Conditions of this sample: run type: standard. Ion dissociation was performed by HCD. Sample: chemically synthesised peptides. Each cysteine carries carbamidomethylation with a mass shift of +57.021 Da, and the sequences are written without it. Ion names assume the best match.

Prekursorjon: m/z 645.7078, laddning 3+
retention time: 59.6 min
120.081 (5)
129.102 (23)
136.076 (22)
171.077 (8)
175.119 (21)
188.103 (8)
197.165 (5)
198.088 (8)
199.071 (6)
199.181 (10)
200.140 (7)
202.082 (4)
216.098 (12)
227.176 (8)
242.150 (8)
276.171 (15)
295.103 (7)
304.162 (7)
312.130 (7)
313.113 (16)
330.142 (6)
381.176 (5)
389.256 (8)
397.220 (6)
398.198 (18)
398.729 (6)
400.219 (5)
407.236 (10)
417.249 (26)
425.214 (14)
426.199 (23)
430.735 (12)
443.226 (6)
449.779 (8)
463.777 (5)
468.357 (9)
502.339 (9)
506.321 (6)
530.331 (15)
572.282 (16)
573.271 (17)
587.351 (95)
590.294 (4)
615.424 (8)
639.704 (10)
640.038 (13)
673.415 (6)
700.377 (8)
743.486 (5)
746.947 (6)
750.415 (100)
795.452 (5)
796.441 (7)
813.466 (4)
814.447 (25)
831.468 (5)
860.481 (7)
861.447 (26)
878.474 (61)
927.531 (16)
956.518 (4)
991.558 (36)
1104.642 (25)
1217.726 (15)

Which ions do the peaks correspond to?
175.119 y1, 304.162 y2, 417.249 y3, 530.331 y4, 587.351 y5, 750.415 y6, 878.474 y7, 991.558 y8, 1104.642 y9, 1217.726 y10, 673.415 y11++, 746.947 y12++, 216.098 b2, 330.142 b3, 443.226 b4, 590.294 b5, 831.468 b7, 400.219 y3-NH3, 861.447 y7-NH3, 430.735 y7-H2O++, 198.088 b2-H2O, 199.071 b2-NH3, 312.130 b3-H2O, 313.113 b3-NH3, 425.214 b4-H2O, 426.199 b4-NH3, 572.282 b5-H2O, 573.271 b5-NH3, 700.377 b6-H2O, 813.466 b7-H2O, 814.447 b7-NH3, 407.236 b7-H2O++, 927.531 b8-NH3, 463.777 b8-H2O++, 188.103 a2, 639.704 parent-H2O+++, 640.038 parent-NH3+++, 199.181 internal-IL-CO, 202.082 internal-SN, 227.176 internal-IL, 242.150 internal-LQ, 276.171 internal-FK, 389.256 internal-IFK, 468.357 internal-KILL, 502.339 internal-IFKI, 120.081 immonium F, 136.076 immonium Y

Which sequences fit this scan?
QSNIFKILLQYGILER
Confidence in the match: 99%

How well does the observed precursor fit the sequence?
The error is +1.4 ppm, given a calculated m/z of 645.7069.

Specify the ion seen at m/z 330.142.
Assignment for m/z 330.142: b3, i.e. the first 3 residues (QSN), charge 1+.